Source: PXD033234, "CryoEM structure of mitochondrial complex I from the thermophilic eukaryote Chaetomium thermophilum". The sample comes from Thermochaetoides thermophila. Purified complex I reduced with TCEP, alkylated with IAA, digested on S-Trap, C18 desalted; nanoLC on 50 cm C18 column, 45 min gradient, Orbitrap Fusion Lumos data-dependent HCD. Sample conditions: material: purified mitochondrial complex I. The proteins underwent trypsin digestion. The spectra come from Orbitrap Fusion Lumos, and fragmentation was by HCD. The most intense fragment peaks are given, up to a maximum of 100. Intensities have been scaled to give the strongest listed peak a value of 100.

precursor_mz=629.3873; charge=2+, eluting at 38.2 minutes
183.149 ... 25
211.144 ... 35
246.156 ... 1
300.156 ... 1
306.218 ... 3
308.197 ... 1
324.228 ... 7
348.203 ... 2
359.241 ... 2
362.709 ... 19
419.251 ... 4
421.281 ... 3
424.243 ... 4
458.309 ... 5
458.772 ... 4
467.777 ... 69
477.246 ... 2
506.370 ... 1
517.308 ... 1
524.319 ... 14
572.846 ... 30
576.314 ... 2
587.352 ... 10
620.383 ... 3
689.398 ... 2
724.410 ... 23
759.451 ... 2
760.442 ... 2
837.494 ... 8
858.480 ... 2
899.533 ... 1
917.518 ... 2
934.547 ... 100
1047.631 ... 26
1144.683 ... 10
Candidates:
1. IPLPIHEVIAR (99%)
PTMs: none; Precursor error: -0.4 ppm; Explained intensity: 97%; Bonds covered: 9 of 10; Organism: Chaetomium thermophilum; Residues whose order the peaks leave open: A10-R11
Assignments: y2 +AR (246.156), y3 +I (359.241), y4 +V (458.309), y5 +E (587.352), y6 +H (724.410), y6^2 (362.709), y7 +I (837.494), y7^2 (419.251), y8 +P (934.547), y8^2 (467.777), y9 +L (1047.631), y9^2 (524.319), y10 +P (1144.683), y10^2 (572.846), b2 +IP (211.144), b3 +L (324.228), b4 +P (421.281), b8 (899.533), y8-17 (917.518), y8-18^2 (458.772), b3-18 (306.218), a2 (183.149), precursor-18^2 (620.383), PLP internal (308.197), PIH internal (348.203), PIHE internal (477.246), PIHEV internal (576.314), PIHEVI internal (689.398)